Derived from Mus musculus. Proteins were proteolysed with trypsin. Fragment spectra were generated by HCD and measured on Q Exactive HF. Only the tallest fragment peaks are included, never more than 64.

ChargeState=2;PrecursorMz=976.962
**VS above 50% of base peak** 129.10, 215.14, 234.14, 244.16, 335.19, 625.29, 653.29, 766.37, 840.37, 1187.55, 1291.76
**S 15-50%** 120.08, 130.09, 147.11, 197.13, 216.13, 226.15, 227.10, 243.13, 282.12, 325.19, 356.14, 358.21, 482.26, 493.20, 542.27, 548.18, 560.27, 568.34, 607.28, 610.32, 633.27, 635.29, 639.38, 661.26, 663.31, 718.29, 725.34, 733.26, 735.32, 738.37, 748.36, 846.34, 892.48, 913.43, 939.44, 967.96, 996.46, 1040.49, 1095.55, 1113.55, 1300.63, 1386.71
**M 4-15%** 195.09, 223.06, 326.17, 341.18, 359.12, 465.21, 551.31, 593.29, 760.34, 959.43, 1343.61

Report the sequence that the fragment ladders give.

The precursor, m/z 976.962 with charge state 2+, has neutral mass 1951.909 Da.

For the y series, read from the C-terminus and start from water plus a proton (19.018):
y1 147.11: +128.09 = K
y2 234.14: +87.03 = S
y3 335.19: +101.05 = T
y4 482.26: +147.07 = F
y5 610.32: +128.06 = Q
y6 725.34: +115.02 = D
y7 840.37: +115.03 = maybe D
y8 939.44: +99.07 = V
y9 1040.49: +101.05 = T
y10 1187.55: +147.06 = F
y11 1300.63: +113.08 = L/I
MH+ minus the last y ion: 652.29 = an unread stretch

From a start of one proton (1.007), the b ions read from the N-terminal end:
b2 243.13: +242.12 = a gap consistent with E + L/I, or K + N
b ion 653.29: +410.16 = an unread stretch
b ion 766.37: +113.08 = L/I
b ion 913.43: +147.06 = F
b ion 1113.55: +200.12 = a gap consistent with L/I + S, or T + V
b ion 1343.61: +230.06 = maybe D + D

The steps fix (242.12 Da)(410.16 Da)LFTV(115.03 Da)DQFTSK, where a mass stands for residues that they leave open. L = Leu or Ile.

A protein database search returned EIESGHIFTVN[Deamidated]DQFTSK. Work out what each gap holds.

242.12: EI, 242.127 by calculation
410.16: ESGH, 410.155 by calculation
115.03: N[Deamidated], 115.027 by calculation
The whole peptide comes to 1951.916 Da, against 1951.909 measured.

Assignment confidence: secure
Fragment matches: 120.08 = imm(F) | 129.10 = y1-H2O | 130.09 = y1-NH3 | 147.11 = y1 | 195.09 = int. GH | 215.14 = a2 | 216.13 = y2-H2O | 234.14 = y2 | 243.13 = b2 | 282.12 = int. SGH | 335.19 = y3 | 359.12 = int. N[Deamidated]DQ | 482.26 = y4 | 593.29 = y5-NH3 | 610.32 = y5 | 625.29 = a6 | 653.29 = b6 | 663.31 = b12-H2O^2 | 725.34 = y6 | 738.37 = a7 | 748.36 = b7-H2O | 766.37 = b7 | 840.37 = y7 | 913.43 = b8 | 939.44 = y8 | 967.96 = parent-H2O^2 | 996.46 = b9-H2O | 1040.49 = y9 | 1095.55 = b10-H2O | 1113.55 = b10 | 1187.55 = y10 | 1300.63 = y11 | 1343.61 = b12